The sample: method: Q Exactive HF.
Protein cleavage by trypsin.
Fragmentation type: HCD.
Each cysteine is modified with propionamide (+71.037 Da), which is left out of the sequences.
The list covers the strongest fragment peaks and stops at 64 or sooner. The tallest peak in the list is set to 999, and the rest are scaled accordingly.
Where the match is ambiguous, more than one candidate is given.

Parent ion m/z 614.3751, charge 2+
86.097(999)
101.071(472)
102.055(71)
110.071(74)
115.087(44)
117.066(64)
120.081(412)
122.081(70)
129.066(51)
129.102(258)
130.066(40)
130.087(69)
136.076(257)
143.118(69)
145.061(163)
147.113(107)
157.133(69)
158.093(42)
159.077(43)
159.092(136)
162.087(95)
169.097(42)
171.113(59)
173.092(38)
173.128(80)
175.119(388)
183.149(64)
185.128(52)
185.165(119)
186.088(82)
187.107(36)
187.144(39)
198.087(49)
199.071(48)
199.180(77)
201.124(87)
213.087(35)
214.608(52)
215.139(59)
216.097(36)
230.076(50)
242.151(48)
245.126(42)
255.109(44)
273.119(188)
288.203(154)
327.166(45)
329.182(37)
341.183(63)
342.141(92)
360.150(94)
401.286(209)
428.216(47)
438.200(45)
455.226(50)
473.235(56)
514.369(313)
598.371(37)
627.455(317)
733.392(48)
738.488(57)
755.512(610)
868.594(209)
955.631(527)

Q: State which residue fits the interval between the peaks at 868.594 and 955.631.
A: The interval measures 87.037 and matches serine (S), residue mass 87.032.

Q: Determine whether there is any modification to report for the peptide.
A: Modifications to report: none.

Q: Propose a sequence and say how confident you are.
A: SGQSLQLLLLR
Posterior probability: 0.99

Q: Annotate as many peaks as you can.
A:
86.097	immonium L/I
101.071	immonium Q
117.066	a2
145.061	b2
158.093	y1-NH3
173.128	int(SL-CO)
175.119	y1
186.088	int(GQ)
198.087	int(QS-H2O)
201.124	int(SL)
216.097	int(QS)
242.151	int(LQ)
245.126	a3
255.109	b3-H2O
273.119	b3
288.203	y2
329.182	int(QSL)
342.141	b4-H2O
360.150	b4
401.286	y3
455.226	b5-H2O
473.235	b5
514.369	y4
627.455	y5
738.488	y6-NH3
755.512	y6
868.594	y7
955.631	y8

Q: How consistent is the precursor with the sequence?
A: The deviation from the calculated m/z of 614.3746 is +0.8 ppm.